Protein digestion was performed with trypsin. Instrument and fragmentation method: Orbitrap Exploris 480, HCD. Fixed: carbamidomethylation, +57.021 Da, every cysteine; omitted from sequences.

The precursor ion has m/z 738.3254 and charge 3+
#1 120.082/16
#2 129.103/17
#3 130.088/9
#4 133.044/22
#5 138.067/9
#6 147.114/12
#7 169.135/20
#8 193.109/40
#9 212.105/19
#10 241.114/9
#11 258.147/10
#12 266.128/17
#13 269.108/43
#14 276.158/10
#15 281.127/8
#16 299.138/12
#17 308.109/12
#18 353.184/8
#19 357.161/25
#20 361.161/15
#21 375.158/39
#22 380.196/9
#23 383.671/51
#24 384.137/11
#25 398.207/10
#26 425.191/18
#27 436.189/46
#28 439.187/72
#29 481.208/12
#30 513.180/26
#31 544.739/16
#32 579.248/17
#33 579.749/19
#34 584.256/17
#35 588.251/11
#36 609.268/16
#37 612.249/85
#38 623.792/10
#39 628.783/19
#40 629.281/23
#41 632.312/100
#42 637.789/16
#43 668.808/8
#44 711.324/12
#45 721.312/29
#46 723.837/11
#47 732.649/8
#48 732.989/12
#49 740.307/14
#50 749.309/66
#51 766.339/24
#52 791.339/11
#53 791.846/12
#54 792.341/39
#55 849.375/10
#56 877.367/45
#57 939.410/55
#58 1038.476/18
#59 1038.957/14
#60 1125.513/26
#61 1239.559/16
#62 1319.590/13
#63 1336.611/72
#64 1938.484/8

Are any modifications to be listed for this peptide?
Modifications to report: none.

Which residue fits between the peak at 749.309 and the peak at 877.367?
The distance between the peaks is 128.058, which fits the residue mass of glutamine (Q), 128.059.

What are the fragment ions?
[(147.114, "y1+"), (276.158, "y2+"), (436.189, "y3+"), (632.312, "y5+"), (792.341, "y6+"), (939.410, "y7+"), (1038.476, "y8+"), (1125.513, "y9+"), (1239.559, "y10+"), (1336.611, "y11+"), (668.808, "y11++"), (269.108, "b2+"), (384.137, "b3+"), (513.180, "b4+"), (612.249, "b5+"), (749.309, "b6+"), (375.158, "b6++"), (877.367, "b7+"), (439.187, "b7++"), (544.739, "b9++"), (588.251, "b10++"), (637.789, "b11++"), (711.324, "b12++"), (791.339, "b13++"), (129.103, "y1-H2O+"), (130.088, "y1-NH3+"), (258.147, "y2-H2O+"), (1319.590, "y11-NH3+"), (723.837, "y12-H2O++"), (579.248, "b10-H2O++"), (628.783, "b11-H2O++"), (241.114, "a2+"), (584.256, "a5+"), (721.312, "a6+"), (849.375, "a7+"), (732.649, "precursor-NH3+++"), (212.105, "int. PN"), (266.128, "int. HQ"), (281.127, "int. PNS-H2O"), (299.138, "int. PNS"), (308.109, "int. FC"), (357.161, "int. CPV"), (398.207, "int. PNSV"), (481.208, "int. DEVH"), (120.082, "F immonium"), (133.044, "C(cam) immonium"), (579.749, "b10-H2O++ M+1"), (629.281, "b11-H2O++ M+1"), (732.989, "precursor-NH3+++ M+1"), (791.846, "b13++ M+1")]

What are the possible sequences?
1. HMDEVHQPNSVFCPVCEK (0.99)